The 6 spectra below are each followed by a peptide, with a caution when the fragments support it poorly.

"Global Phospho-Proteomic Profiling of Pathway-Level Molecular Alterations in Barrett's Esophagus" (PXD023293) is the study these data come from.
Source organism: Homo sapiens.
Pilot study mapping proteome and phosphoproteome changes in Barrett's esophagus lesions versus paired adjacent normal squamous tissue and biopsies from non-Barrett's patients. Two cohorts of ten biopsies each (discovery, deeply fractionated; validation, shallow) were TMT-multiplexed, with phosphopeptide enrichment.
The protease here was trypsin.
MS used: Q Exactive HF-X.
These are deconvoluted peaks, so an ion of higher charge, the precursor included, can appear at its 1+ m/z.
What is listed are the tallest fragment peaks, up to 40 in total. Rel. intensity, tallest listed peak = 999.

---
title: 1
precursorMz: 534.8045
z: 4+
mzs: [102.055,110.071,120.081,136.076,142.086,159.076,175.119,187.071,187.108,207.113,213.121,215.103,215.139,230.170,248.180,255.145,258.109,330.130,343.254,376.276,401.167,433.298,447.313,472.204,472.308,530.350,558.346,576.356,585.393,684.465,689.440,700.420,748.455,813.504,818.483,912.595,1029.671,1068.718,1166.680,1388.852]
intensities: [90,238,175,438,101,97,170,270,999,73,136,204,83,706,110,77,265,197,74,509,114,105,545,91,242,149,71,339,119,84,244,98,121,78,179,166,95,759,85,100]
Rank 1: DVDAAYLNK(tmt)VELEAK(tmt) (confidence 99%)
PTMs: a TMT 6/10/11-plex tag on K9 and a TMT 6/10/11-plex tag on K15 | Cleavages seen: 10 of 14 | Precursor neutral mass: 2135.189 Da
What each peak is: 187.11 a2; 230.17 whole tag; 447.31 y2; 376.28 y1; 136.08 imm. Y; 576.36 y3; 187.07 DA internal; 258.11 DAA internal; 689.44 y4; 472.31 NK(tmt) internal; 215.10 b2; 330.13 b3; 818.48 y5; 748.46 YLNK(tmt) internal; 585.39 LNK(tmt) internal; 401.17 b4; 1388.85 y8; 700.42 NK(tmt)VE internal; 159.08 DA-CO internal; 472.20 b5; 102.06 imm. E; 684.47 LNK(tmt)V internal; 558.35 y3-H2O

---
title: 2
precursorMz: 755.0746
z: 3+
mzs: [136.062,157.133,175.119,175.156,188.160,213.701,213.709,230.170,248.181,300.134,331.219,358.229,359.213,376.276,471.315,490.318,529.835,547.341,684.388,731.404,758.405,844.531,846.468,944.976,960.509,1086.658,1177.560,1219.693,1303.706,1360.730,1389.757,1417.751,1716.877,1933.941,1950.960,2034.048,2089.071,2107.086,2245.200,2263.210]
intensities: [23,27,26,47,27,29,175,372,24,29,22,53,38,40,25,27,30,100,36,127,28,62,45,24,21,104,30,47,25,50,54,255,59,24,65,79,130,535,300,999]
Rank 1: (tmt)-EGAK(tmt)LEC(cam)GGGPW(ox)GNK(tmt) (confidence 45%) or (tmt)-EGAK(tmt)LEC(cam)GGGP(ox)WGNK(tmt) (confidence 30%)
Same sequence; the site is what is uncertain.
Precursor neutral mass: 2262.202 Da
What each peak is for the leading candidate: 2263.21 prec; 230.17 whole tag; 1417.75 b10; 731.40 y4-H2O; 1086.66 b6; 547.34 y3; 844.53 b4; 1716.88 b12; 1389.76 a10; 1360.73 b9; 846.47 y5; 376.28 y1; 359.21 b1; 1177.56 y9; 490.32 y2; 1303.71 b8; 331.22 a1; 960.51 y7

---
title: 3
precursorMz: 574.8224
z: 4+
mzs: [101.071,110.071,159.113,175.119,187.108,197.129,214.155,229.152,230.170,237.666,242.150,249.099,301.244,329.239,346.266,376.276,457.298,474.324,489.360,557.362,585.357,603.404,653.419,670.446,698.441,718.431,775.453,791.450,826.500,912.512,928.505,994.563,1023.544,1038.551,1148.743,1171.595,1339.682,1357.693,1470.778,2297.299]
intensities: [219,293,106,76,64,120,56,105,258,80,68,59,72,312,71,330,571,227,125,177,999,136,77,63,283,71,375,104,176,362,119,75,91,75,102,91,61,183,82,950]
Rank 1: (tmt)-VQQLQISVDQH(ox)GDNLK(tmt) (confidence 70%)
Precursor neutral mass: 2295.260 Da
What each peak is: 585.36 b3; 457.30 b2; 775.45 y5; 376.28 y1; 329.24 b1; 110.07 imm. H; 698.44 b4; 230.17 whole tag; 101.07 imm. Q; 1357.69 y10; 557.36 a3; 826.50 b5; 603.40 y3; 489.36 y2; 928.51 y6; 159.11 SV-CO internal; 1171.60 y8; 1470.78 y11; 1038.55 y7-H2O; 301.24 a1; 718.43 y4; 242.15 QL internal; 187.11 SV internal; 670.45 a4; 1339.68 y10-H2O; 214.16 QL-CO internal

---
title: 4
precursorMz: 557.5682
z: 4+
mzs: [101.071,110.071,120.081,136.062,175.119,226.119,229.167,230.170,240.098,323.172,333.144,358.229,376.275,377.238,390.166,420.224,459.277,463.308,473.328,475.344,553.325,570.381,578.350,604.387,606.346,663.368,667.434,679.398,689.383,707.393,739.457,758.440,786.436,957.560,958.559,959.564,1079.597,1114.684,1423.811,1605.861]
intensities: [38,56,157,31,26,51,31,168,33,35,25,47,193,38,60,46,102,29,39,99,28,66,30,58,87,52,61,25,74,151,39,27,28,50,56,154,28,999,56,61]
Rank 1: (tmt)-QTFTPPPQLQQQQ(deam)VK(tmt) (confidence 90%)
PTMs: a TMT 6/10/11-plex tag on the N-terminus, deamidation on Q13 and a TMT 6/10/11-plex tag on K15 | Cleavages seen: 8 of 14 | Precursor neutral mass: 2226.244 Da
What each peak is: 376.28 y1; 230.17 whole tag; 120.08 imm. F; 707.39 b4; 459.28 b2; 475.34 y2; 606.35 b3; 689.38 b4-H2O; 1605.86 b12-H2O; 604.39 y3; 1423.81 y10; 358.23 b1; 420.22 PPPQ internal; 101.07 imm. Q; 323.17 PPQ internal; 578.35 a3; 786.44 b5-H2O; 679.40 a4

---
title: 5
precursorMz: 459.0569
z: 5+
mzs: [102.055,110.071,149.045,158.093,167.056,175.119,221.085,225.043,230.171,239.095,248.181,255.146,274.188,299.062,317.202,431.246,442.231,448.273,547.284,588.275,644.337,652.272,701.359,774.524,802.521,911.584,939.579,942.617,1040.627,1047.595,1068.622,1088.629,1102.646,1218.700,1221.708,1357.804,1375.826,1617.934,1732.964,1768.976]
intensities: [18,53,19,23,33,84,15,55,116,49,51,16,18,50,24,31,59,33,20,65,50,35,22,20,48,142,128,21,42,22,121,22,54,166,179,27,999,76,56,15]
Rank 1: (tmt)-SNQN(deam)GK(tmt)DSK(tmt)PSSTPR (confidence 85%)
PTMs: a TMT 6/10/11-plex tag on the N-terminus, deamidation on N4, a TMT 6/10/11-plex tag on K6 and a TMT 6/10/11-plex tag on K9 | Cleavages seen: 7 of 14 | Precursor neutral mass: 2290.248 Da
What each peak is: 230.17 whole tag; 175.12 y1; 1617.93 y11; 1732.96 y12; 644.34 y6; 431.25 b2; 317.20 b1; 158.09 y1-NH3; 547.28 y5; 255.15 y2-NH3

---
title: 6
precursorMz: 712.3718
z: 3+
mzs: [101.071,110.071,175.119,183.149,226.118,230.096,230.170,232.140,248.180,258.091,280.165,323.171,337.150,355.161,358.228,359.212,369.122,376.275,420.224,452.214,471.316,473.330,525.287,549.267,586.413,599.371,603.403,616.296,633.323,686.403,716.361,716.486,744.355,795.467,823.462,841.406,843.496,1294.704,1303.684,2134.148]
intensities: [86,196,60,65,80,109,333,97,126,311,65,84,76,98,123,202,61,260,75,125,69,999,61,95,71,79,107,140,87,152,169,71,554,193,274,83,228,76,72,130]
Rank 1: (tmt)-Q(deam)PC(cam)QPPPQEPC(cam)IPK(tmt) (confidence 95%)
PTMs: a TMT 6/10/11-plex tag on the N-terminus, deamidation on Q1, carbamidomethylation on C3, carbamidomethylation on C11 and a TMT 6/10/11-plex tag on K14 | Cleavages seen: 8 of 13 | Precursor neutral mass: 2134.094 Da
What each peak is: 473.33 y2; 744.36 b4; 230.17 whole tag; 258.09 PC(cam) internal; 376.28 y1; 843.50 y5; 359.21 b1; 716.36 a4; 616.30 b3; 452.21 PPQE internal; 230.10 PC(cam)-CO internal; 355.16 PQE internal; 549.27 PPPQE internal; 101.07 imm. Q; 323.17 QPP internal; 841.41 b5; 226.12 QP internal; 337.15 PQE-H2O internal; 1294.70 y9; 420.22 QPPP internal; 586.41 y3